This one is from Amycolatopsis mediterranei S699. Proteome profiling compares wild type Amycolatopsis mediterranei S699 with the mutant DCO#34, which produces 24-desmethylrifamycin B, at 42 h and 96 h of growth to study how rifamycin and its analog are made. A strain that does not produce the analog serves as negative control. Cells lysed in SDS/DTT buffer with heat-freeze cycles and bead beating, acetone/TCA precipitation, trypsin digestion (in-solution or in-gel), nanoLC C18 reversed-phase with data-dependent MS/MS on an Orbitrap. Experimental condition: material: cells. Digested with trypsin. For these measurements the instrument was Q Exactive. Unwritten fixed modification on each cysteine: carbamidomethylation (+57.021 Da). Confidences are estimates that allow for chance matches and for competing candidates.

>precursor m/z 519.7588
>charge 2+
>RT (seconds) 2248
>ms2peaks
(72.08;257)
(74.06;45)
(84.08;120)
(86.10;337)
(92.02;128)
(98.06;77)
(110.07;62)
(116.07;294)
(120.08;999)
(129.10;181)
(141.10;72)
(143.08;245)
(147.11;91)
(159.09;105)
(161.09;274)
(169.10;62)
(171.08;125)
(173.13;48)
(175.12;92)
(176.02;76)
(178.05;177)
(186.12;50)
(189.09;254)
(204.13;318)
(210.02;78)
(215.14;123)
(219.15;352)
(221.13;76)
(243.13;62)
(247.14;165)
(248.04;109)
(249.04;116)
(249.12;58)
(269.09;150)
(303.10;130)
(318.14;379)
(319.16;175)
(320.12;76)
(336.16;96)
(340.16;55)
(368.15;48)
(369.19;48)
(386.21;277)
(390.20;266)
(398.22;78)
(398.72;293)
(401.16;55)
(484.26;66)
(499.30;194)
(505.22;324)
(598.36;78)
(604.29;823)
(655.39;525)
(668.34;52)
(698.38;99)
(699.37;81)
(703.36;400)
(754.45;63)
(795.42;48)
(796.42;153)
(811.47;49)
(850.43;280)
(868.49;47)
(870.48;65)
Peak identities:
147.11,y1
204.13,y2
319.16,y3
390.20,y4
505.22,y5
604.29,y6
703.36,y7
850.43,y8
189.09,b2
336.16,b3
129.10,y1-H2O
186.12,y2-H2O
171.08,b2-H2O
318.14,b3-H2O
161.09,a2
219.15,int. FV-CO
221.13,int. TF-CO
247.14,int. FV
249.12,int. TF
401.16,int. VDAD
72.08,imm(V)
74.06,imm(T)
84.08,imm(K-NH3)
120.08,imm(F)
Best candidate: STFVVDADGK 0.99
Modifications: none
Chemical formula: C45H71N11O17
Monoisotopic mass: 1037.5029 Da
Precursor error: +0.1 ppm
Explained intensity: 56%
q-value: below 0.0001
From protein: thioredoxin-dependent peroxiredoxin (RAM_39565, A0A9R0UD11)
Residues: 123-132
Taxon: Amycolatopsis mediterranei
Order not shown by the fragments: S1-T2